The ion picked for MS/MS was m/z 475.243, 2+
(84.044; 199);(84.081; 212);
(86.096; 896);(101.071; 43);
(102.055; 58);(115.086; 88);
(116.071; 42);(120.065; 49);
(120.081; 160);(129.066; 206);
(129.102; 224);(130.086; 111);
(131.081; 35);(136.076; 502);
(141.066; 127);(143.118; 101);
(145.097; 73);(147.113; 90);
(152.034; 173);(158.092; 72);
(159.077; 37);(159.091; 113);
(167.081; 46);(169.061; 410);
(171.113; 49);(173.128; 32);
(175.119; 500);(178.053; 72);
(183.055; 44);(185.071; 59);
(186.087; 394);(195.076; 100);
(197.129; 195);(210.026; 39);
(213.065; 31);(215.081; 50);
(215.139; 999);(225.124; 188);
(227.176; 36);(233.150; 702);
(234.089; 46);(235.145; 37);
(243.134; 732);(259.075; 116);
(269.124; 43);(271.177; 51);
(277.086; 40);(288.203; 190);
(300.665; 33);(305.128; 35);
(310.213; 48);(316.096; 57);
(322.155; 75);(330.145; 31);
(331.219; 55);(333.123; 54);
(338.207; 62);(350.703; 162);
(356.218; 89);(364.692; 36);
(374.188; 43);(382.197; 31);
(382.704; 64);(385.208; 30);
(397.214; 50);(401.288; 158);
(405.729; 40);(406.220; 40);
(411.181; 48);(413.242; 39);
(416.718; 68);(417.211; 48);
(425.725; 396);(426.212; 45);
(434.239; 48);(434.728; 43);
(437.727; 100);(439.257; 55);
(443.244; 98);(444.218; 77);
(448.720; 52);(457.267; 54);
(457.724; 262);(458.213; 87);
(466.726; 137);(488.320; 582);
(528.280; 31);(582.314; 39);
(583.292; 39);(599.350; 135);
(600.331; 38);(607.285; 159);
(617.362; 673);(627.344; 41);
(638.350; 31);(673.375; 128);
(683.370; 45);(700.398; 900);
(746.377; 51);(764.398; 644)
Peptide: GQM[Oxidation]ESLLR (prob. 99%)
Modifications: oxidation on M3; Molecular formula: C38H68N12O14S; Calculated mass: 948.4699 Da; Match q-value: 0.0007; Neutral mass: 948.471 Da; Order taken from the database: G1-Q2
Interpreted peaks: 175.12 y1 | 288.20 y2 | 401.29 y3 | 488.32 y4 | 617.36 y5 | 764.40 y6 | 382.70 y6++ | 186.09 b2 | 333.12 b3 | 271.18 y2-NH3 | 599.35 y5-H2O | 600.33 y5-NH3 | 700.40 y6-CH4SO | 350.70 y6-CH4SO++ | 374.19 y6-NH3++ | 437.73 y7-H2O++ | 169.06 b2-NH3 | 269.12 b3-CH4SO | 316.10 b3-NH3 | 158.09 a2 | 305.13 a3 | 443.24 p-CH4SO++ | 466.73 p-NH3++ | 84.04 Imm-E-H2O | 86.10 Imm-L/I | 101.07 Imm-Q | 102.06 Imm-E

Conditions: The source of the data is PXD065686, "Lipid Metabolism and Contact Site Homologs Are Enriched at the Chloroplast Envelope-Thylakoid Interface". Organism(s): Lathyrus oleraceus. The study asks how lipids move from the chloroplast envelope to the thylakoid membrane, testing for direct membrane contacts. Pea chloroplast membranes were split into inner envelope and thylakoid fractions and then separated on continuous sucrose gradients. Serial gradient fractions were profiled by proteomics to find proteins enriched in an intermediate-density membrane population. Sample conditions: material: chloroplast membrane fraction; extract: sucrose gradient membrane fraction, in-gel tryptic digest. The proteins underwent trypsin digestion. Which instrument? Orbitrap Eclipse.